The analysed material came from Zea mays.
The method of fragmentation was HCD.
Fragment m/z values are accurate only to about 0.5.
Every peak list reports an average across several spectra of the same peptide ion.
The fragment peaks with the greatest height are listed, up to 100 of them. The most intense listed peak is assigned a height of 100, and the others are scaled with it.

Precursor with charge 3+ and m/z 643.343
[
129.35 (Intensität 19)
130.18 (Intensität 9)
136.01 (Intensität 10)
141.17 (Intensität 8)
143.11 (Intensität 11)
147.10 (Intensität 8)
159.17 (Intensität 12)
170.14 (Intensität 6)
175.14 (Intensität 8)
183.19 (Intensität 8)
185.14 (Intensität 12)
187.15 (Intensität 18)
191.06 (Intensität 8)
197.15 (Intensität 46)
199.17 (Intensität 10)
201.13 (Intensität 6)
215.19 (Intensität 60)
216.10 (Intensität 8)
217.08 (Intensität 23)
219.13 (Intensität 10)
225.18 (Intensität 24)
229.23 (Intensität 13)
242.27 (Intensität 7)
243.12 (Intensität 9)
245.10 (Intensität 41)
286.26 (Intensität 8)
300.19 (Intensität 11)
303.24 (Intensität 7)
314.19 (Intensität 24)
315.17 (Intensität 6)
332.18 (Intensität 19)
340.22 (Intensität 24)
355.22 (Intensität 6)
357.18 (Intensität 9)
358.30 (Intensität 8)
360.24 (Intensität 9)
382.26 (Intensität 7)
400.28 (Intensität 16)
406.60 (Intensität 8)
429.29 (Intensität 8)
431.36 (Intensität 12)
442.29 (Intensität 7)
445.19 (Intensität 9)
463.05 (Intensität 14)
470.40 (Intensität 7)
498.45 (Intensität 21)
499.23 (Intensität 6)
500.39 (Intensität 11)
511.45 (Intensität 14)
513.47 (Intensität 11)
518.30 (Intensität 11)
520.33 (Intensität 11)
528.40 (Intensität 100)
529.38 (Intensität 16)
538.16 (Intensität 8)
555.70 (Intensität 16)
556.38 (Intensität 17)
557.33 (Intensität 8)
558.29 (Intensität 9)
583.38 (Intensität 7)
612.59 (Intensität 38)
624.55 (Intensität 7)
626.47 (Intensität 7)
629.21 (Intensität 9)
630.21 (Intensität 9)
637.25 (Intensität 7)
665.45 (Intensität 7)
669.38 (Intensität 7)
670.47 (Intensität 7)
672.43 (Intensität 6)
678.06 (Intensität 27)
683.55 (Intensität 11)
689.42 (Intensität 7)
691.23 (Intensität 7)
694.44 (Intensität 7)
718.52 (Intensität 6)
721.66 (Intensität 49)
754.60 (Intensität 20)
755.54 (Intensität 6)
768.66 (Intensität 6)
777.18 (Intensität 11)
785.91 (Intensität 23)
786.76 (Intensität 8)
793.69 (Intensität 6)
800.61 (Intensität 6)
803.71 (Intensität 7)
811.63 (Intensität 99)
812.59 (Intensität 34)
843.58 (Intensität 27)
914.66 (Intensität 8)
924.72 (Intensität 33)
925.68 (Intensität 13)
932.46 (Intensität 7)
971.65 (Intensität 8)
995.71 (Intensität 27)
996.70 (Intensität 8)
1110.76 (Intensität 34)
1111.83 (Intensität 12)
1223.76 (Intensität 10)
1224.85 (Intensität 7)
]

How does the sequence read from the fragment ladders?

Converting the precursor at m/z 643.343 (3+) to neutral mass gives 1927.007 Da.

y ladder from the C-terminus, baseline water + proton = 19.018:
y1 147.10: +128.08 = K/Q
y2 303.24: +156.14 = R
y3 431.36: +128.12 = K/Q
y4 528.40: +97.04 = P
y6 754.60: +226.20 = a gap that fits E + P, or L/I + L/I (order open)
y7 811.63: +57.03 = G
y8 924.72: +113.09 = L/I
y9 995.71: +70.99 = A
y10 1110.76: +115.05 = D
y11 1223.76: +113.00 = L/I
From the end of the y ladder to the whole peptide (MH+): 704.25 = a stretch of undetermined residues

Reading, N- to C-terminus: (704.25 Da)LDALG(226.20 Da)P(K/Q)R(K/Q) (unresolved stretches are given as masses). Each L may be isoleucine.

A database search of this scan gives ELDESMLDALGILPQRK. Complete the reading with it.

Gap 704.25 -> ELDESM (704.269)
Gap 226.20 -> IL (226.168)
The peptide's calculated mass is 1927.008 Da.

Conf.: secure, 99%
Fragment assignments:
147.10	y1
303.24	y2
431.36	y3
528.40	y4
754.60	y6
811.63	y7
924.72	y8
463.05	y8++
995.71	y9
498.45	y9++
1110.76	y10
1223.76	y11
612.59	y11++
678.06	y12++
721.66	y13++
785.91	y14++
843.58	y15++
243.12	b2
286.26	y2-NH3
624.55	y5-NH3
793.69	y7-H2O
777.18	y14-H2O++
225.18	b2-H2O
340.22	b3-H2O
215.19	a2
529.38	y4 M+1
755.54	y6 M+1
812.59	y7 M+1
925.68	y8 M+1
996.70	y9 M+1
1111.83	y10 M+1
1224.85	y11 M+1